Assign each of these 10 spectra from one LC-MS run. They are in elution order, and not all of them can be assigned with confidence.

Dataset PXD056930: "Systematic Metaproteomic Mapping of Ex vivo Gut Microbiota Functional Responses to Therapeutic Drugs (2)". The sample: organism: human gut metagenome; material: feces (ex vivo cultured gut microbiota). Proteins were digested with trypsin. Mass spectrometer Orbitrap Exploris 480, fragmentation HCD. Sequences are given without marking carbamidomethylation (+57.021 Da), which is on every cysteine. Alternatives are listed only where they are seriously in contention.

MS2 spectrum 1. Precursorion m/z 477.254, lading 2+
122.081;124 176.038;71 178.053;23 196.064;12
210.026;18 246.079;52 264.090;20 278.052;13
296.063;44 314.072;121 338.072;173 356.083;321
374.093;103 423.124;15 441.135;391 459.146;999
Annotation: none
Top candidate: no peptide assigned
Neutral mass: 952.493 Da

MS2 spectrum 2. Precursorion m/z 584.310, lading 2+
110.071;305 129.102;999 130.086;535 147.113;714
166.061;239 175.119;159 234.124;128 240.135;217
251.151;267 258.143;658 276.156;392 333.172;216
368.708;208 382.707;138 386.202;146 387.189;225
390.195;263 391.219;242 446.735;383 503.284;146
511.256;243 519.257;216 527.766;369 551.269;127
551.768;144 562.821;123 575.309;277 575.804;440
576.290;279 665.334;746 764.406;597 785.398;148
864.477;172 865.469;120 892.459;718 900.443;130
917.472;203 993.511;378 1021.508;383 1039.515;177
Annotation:
- 147.113: y1
- 276.156: y2
- 503.284: y4
- 917.472: y7
- 527.766: y8^2
- 251.151: b2
- 665.334: b5
- 333.172: b5^2
- 764.406: b6
- 382.707: b6^2
- 892.459: b7
- 446.735: b7^2
- 1021.508: b8
- 511.256: b8^2
- 129.102: y1-18
- 130.086: y1-17
- 258.143: y2-18
- 386.202: y3-18
- 387.189: y3-17
- 900.443: y7-17
- 519.257: y8-17^2
- 993.511: a8
- 575.309: precursor-18^2
- 575.804: precursor-17^2
- 110.071: H immonium
Top candidate: IHREEVQEK (80%)
Neutral mass: 1166.605 Da

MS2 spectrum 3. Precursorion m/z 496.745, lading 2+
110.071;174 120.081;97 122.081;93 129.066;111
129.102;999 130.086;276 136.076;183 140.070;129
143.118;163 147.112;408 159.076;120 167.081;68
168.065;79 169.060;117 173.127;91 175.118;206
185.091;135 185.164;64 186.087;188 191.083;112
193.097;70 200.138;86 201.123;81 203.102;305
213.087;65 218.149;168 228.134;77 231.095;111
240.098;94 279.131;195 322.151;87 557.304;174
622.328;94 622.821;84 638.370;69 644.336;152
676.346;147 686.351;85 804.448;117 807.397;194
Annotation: none
Top candidate: no reliable match
Neutral mass: 991.475 Da

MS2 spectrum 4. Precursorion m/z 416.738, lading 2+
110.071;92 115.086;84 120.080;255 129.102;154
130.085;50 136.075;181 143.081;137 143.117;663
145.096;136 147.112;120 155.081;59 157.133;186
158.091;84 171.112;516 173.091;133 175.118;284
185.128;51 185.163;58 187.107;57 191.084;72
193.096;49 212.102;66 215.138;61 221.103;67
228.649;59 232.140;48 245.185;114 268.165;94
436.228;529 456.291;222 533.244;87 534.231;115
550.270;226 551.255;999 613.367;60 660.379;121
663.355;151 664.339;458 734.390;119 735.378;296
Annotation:
- 175.118: y1
- 456.291: y4
- 228.649: y4^2
- 660.379: y6
- 173.091: b2
- 158.091: y1-17
- 155.081: b2-18
- 212.102: b3-18
- 145.096: a2
- 120.080: F immonium
Top candidate: ATGFPIAR (30%)
Neutral mass: 831.461 Da

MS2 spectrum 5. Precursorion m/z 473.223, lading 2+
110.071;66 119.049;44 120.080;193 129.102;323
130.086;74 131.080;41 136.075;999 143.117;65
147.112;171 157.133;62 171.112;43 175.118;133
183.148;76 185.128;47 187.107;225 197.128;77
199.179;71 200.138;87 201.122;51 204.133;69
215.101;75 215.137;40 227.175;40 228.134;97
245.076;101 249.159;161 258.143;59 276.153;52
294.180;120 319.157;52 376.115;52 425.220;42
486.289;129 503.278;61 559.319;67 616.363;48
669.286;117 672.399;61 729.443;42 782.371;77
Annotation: none
Top candidate: none found
Neutral mass: 944.431 Da

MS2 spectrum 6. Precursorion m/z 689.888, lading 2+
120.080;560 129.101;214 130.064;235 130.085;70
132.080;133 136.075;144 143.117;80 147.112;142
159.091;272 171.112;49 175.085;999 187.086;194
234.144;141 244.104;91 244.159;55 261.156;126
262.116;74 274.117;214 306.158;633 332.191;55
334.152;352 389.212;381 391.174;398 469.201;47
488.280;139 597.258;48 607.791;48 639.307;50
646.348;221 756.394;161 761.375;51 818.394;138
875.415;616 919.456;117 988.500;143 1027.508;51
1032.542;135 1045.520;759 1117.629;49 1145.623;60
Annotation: none
Top candidate: no confident match
Neutral mass: 1377.761 Da
Seems to contain ions of: FWGLGGDGTVGANK [z=2] - y1 147.112, y2 261.156, y3 332.191, y4 389.212, b3 391.174, y5 488.280, y7 646.348, y8 761.375, y11 988.500

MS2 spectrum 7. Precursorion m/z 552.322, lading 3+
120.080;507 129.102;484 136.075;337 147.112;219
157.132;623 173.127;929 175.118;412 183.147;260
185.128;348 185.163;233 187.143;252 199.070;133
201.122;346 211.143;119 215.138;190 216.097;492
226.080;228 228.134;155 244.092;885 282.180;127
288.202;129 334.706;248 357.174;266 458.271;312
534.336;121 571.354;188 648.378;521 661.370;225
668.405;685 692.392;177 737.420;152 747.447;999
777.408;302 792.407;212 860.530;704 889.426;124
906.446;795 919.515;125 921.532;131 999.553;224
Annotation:
- 175.118: y1
- 458.271: y4
- 571.354: y5
- 668.405: y6
- 334.706: y6^2
- 215.138: b2
- 777.408: b7
- 692.392: b13^2
- 860.530: y8-18
- 187.143: a2
- 120.080: F immonium
Top candidate: TLKTEFGPLPLSVPR (98%)
Chemical formula: C77H127N19O21 | Monoisotopic mass: 1653.9454 Da | Neutral mass: 1653.944 Da | Order taken from the database: T1-L2, K3-G7, P8-L9, S12-V13
Another precursor seems to contribute: NEIVNFVLR [z=2] - b2 244.092, y2 288.202, b3 357.174, y4 534.336, y5 648.378, y6 747.447

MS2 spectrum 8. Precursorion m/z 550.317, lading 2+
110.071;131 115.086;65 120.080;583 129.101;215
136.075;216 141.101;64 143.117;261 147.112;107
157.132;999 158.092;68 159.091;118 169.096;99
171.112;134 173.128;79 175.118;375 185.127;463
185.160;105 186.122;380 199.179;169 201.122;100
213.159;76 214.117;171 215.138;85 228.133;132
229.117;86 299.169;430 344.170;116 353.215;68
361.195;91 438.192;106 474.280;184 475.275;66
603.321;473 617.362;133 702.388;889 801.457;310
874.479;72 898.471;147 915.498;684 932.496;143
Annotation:
- 175.118: y1
- 361.195: y2
- 474.280: y3
- 603.321: y4
- 702.388: y5
- 801.457: y6
- 915.498: y7
- 185.127: b2
- 299.169: b3
- 158.092: y1-17
- 344.170: y2-17
- 898.471: y7-17
- 157.132: a2
- 186.122: NV-28 internal
- 201.122: VE-28 internal
- 214.117: NV internal
- 228.133: LN internal
- 229.117: VE internal
- 159.091: W immonium
Top candidate: ALNVVEIWR (99%)
Chemical formula: C51H82N14O13 | Monoisotopic mass: 1098.6186 Da | Neutral mass: 1098.619 Da | Order taken from the database: A1-L2

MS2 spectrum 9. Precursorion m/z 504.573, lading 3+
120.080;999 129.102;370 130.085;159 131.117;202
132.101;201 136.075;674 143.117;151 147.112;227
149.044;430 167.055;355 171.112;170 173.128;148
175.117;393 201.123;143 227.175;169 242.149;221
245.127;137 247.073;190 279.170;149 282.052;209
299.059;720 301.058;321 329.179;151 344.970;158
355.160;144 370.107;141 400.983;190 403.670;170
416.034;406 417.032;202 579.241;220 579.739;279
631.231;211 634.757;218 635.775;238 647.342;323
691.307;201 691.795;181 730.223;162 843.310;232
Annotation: none
Top candidate: no confident match
Neutral mass: 1510.697 Da

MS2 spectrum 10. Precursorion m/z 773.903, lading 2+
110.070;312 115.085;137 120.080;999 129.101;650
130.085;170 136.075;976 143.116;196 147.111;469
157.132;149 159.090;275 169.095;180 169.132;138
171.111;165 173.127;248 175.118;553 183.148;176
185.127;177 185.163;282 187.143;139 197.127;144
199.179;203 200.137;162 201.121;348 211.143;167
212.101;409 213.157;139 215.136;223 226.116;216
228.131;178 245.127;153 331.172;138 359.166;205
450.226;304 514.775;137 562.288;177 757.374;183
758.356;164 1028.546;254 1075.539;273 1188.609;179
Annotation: none
Top candidate: unidentified
Neutral mass: 1545.791 Da